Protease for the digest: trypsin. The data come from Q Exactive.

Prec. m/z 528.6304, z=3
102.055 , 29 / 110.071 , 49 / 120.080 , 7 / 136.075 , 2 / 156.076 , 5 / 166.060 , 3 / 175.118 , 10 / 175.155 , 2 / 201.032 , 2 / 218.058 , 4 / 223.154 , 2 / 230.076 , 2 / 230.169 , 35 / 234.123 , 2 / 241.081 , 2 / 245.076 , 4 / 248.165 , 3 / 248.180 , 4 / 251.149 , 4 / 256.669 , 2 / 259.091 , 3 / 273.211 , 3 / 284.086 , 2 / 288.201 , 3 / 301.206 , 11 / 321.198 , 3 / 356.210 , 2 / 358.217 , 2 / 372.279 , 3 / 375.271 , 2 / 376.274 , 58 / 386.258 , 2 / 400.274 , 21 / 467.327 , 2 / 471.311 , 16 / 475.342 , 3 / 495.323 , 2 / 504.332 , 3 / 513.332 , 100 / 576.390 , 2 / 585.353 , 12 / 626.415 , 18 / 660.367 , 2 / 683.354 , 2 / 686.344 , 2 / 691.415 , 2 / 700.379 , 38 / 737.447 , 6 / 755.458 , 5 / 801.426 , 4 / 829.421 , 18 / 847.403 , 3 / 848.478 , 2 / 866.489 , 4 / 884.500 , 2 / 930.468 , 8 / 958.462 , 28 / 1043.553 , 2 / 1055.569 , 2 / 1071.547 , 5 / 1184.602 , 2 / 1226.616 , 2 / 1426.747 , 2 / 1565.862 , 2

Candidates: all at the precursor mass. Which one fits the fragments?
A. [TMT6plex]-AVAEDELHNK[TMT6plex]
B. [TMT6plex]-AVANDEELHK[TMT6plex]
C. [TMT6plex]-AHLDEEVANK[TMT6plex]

The answer is B. Matched fragment ions of the b and y series: 5 for A, 14 for B and 2 for C.

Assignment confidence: 0.99
Peak identities: 513.332 = y2, 376.274 = y1, 110.071 = H immonium, 700.379 = b5, 230.169 = whole tag, 102.055 = E immonium, 958.462 = b7, 400.274 = b2, 829.421 = b6, 626.415 = y3, 471.311 = b3, 585.353 = b4, 301.206 = b1, 930.468 = a7, 737.447 = y4-H2O, 755.458 = y4, 1071.547 = b8, 801.426 = a6, 866.489 = y5-H2O, 245.076 = DE internal, 251.149 = LH internal, 273.211 = a1, 372.279 = a2, 259.091 = EE internal, 884.500 = y5, 230.076 = ND internal, 495.323 = y2-H2O, 683.354 = b5-NH3, 241.081 = EE-H2O internal, 1043.553 = a8, 1184.602 = y8, 223.154 = LH-CO internal